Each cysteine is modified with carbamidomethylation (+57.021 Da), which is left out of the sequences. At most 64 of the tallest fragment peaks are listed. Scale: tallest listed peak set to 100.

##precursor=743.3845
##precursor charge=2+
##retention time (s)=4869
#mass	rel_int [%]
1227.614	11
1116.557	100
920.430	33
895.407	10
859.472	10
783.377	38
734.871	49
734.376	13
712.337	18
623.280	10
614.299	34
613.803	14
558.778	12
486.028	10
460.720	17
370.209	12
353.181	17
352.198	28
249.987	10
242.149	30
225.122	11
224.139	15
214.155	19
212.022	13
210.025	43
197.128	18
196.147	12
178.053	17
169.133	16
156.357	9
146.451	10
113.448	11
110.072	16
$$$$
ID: QLQPVHAWYSTR (90%)
Calculated monoisotopic mass: 1484.7524 Da; Mass error: +1.3 ppm; Cleavages seen: 5 of 11; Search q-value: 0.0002; Order not fixed by the main ion series: Q1-L2, P4-V5, W8-R12
Fragment assignments: y9 (1116.557), prec-NH3²⁺ (734.871), y6 (783.377), y10-NH3²⁺ (614.299), y7 (920.430), b2 (242.149), b6²⁺ (352.198), a2 (214.155), internal PV (197.128), y5 (712.337), b3-NH3 (353.181), y7²⁺ (460.720), imm(H) (110.072), internal PV-CO (169.133), b2-H2O (224.139), y10-H2O²⁺ (613.803), prec-H2O²⁺ (734.376), b3 (370.209), y9²⁺ (558.778), b2-NH3 (225.122)

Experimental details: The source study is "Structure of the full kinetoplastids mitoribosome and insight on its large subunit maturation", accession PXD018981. Organisms in this study: Leishmania tarentolae and Trypanosoma cruzi cruzi. Digestion enzyme: trypsin. The spectra were recorded on Q Exactive.